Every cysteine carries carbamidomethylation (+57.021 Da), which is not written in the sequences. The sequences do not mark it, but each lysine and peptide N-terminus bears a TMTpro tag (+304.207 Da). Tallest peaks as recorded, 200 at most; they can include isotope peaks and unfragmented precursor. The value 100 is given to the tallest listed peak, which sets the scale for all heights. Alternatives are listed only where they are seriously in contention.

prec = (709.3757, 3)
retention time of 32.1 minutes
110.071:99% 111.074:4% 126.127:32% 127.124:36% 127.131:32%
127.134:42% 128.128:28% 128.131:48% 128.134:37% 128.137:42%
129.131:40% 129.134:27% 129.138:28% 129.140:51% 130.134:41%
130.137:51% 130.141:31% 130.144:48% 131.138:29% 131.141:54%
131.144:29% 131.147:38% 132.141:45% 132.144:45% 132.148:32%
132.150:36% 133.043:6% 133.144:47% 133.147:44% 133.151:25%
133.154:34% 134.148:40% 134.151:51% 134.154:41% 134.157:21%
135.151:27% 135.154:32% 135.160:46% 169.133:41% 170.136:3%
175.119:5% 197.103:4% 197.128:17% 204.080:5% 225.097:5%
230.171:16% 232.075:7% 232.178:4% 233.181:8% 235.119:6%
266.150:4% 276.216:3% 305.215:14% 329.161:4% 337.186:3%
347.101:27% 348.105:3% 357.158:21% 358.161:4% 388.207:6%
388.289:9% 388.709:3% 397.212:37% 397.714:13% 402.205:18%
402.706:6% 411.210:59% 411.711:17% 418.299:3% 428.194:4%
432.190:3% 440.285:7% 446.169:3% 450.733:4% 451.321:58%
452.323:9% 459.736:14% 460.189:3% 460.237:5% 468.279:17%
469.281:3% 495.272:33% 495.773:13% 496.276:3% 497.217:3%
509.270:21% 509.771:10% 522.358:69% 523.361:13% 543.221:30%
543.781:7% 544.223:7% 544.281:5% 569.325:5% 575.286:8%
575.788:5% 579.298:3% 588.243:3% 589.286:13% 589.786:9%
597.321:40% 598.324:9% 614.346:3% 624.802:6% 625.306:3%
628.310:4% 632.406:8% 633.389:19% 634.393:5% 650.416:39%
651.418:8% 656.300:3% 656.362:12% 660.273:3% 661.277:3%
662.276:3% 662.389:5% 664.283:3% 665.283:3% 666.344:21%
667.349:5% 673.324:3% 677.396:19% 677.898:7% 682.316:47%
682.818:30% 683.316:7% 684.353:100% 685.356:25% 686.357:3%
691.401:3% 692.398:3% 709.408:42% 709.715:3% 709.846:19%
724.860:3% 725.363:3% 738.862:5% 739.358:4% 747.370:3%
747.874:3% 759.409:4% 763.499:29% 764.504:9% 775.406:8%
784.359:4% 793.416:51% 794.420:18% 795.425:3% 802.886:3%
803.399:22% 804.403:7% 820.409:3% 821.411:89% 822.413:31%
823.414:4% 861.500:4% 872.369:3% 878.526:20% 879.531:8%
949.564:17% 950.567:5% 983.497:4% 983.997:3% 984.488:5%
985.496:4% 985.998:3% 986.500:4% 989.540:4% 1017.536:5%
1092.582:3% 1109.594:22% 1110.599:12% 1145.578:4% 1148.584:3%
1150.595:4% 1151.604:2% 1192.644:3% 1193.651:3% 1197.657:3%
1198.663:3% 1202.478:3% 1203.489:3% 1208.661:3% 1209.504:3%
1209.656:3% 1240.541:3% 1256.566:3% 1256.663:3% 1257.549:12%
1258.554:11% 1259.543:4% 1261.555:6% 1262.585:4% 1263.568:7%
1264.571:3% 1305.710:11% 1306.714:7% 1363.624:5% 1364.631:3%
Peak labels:
- 684.353: b3
- 110.071: imm H
- 821.411: b4
- 522.358: y2
- 411.210: b4^2
- 451.321: y1
- 131.141: reporter ion
- 134.151: reporter ion
- 129.140: reporter ion
- 130.137: reporter ion
- 793.416: a4
- 128.131: reporter ion
- 130.144: reporter ion
- 682.316: b9^2
- 133.144: reporter ion
- 135.160: reporter ion
- 132.141: reporter ion
- 132.144: reporter ion
- 133.147: reporter ion
- 128.137: reporter ion
- 127.134: reporter ion
- 169.133: internal-PV-CO
- 134.154: reporter ion
- 130.134: reporter ion
- 597.321: b2
- 129.131: reporter ion
- 134.148: reporter ion
- 650.416: y3
- 131.147: reporter ion
- 128.134: reporter ion
- 127.124: reporter ion
- 132.150: reporter ion
- 133.154: reporter ion
- 135.154: reporter ion
- 126.127: reporter ion
- 132.148: reporter ion
- 127.131: reporter ion
- 822.413: b4 isotope
- 130.141: reporter ion
- 543.221: internal-PVCAD
- 682.818: b9^2 isotope
- 763.499: y4
- 131.144: reporter ion
- 131.138: reporter ion
- 129.138: reporter ion
- 128.128: reporter ion
- 129.134: reporter ion
- 347.101: internal-CAD
- 135.151: reporter ion
- 685.356: b3 isotope
- 133.151: reporter ion
- 803.399: b4-H2O
- 1109.594: y7
- 509.270: b6^2
- 666.344: b3-H2O
- 134.157: reporter ion
- 357.158: internal-PVC
- 878.526: y5
- 633.389: y3-NH3
- 402.205: b4-H2O^2
- 794.420: a4 isotope
- 411.711: b4^2 isotope
- 468.279: b1
- 949.564: y6
- 197.128: internal-PV
- 459.736: b5^2
- 305.215: tag ion
- 589.286: b7^2
- 523.361: y2 isotope
- 656.362: a3
- 1110.599: y7 isotope
- 1305.710: y9
- 509.771: b6^2 isotope
- 589.786: b7^2 isotope
- 598.324: b2 isotope
- 764.504: y4 isotope
- 452.323: y1 isotope
- 651.418: y3 isotope
- 879.531: y5 isotope
- 632.406: y3-H2O
- 1306.714: y9 isotope
- 232.075: internal-CA
- 683.316: b9^2 2nd isotope
- 544.223: internal-PVCAD isotope
- 804.403: b4-H2O isotope
- 440.285: a1
- 624.802: b8^2
- 235.119: internal-HP
- 402.706: b4-H2O^2 isotope
- 133.043: imm C(cam)
- 950.567: y6 isotope
- 738.862: b10^2
- 460.237: b5^2 isotope
- 1363.624: b9
- 204.080: internal-CA-CO
- 667.349: b3-H2O isotope
- 569.325: a2
- 1017.536: b6
- 634.393: y3-NH3 isotope
- 225.097: internal-SH
- 428.194: internal-PVCA
- 739.358: b10^2 isotope
- 197.103: internal-SH-CO
- 358.161: internal-PVC isotope
- 989.540: a6
- 861.500: y5-NH3
- 823.414: b4 2nd isotope
- 111.074: imm H isotope
- 450.733: b5-H2O^2
- 1208.661: y8
- 802.886: b11^2
- 1364.631: b9 isotope
- 460.189: internal-CADL
- 625.306: b8^2 isotope
- 348.105: internal-CAD isotope
- 469.281: b1 isotope
- 686.357: b3 2nd isotope
- 446.169: internal-VCAD
- 170.136: internal-PV-CO isotope
- 1209.656: y8 isotope
- 795.425: a4 2nd isotope
Shortlist:
* YESHPVCADLQAK [0.99]
Molecular formula: C81[13C]14H150N20[15N]4O28S; Theoretical neutral mass: 2125.1123 Da; Mass error: -3.3 ppm; Share of listed intensity explained: 85%; Cleavages seen: 12 of 12; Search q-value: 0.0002; Protein's organism: Homo sapiens

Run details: organism=Homo sapiens. Recorded for this sample: material: cells. Digested with trypsin. Acquired with HCD fragmentation.